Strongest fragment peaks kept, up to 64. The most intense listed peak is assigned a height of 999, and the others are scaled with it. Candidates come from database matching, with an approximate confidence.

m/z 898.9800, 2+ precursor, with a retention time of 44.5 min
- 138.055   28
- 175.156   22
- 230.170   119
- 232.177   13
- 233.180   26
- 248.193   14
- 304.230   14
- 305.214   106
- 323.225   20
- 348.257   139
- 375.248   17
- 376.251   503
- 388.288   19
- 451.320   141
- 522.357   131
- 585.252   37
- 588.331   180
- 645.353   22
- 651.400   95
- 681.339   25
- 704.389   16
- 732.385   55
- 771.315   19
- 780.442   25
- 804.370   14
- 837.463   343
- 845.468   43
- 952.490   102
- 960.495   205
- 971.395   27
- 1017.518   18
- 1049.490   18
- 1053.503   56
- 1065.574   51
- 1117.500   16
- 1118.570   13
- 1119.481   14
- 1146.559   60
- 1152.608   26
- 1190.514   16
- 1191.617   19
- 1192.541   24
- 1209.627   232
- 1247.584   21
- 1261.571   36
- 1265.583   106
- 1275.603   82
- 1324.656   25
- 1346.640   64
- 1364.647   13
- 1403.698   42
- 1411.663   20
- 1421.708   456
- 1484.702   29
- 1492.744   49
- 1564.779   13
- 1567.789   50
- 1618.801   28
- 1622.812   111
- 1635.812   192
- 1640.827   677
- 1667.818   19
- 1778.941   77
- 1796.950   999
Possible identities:
1. (tmtpro)-APDGSLDGEEAK(tmtpro) [high]
Elemental formula: C64[13C]14H127N15[15N]4O28 | Error: +0.3 ppm | Organism: Rattus norvegicus | Precursor neutral mass: 1795.945 Da
Ion assignments: precursor = 1796.950, b1 = 376.251, y11 = 1421.708, y5 = 837.463, y9 = 1209.627, b7 = 960.495, b3 = 588.331, y1 = 451.320, a1 = 348.257, y2 = 522.357, cleaved tag = 305.214, y6 = 952.490, y3 = 651.400, b10 = 1275.603, b11 = 1346.640, b9 = 1146.559, b5 = 732.385, y7 = 1065.574, b6 = 845.468, y11-H2O = 1403.698, int PDGSLD = 585.252, y8 = 1152.608, y4 = 780.442, y10 = 1324.656, b4 = 645.353, y9-H2O = 1191.617, b8 = 1017.518, a5 = 704.389, a9 = 1118.570

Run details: The sample under study is from Rattus norvegicus. Conditions of this sample: material: hippocampus; time: aged (70 weeks old at start); tmt mix: ethanol gavage and water gavage rats; fraction: 11. The protease used was trypsin. These spectra were measured on Q Exactive HF.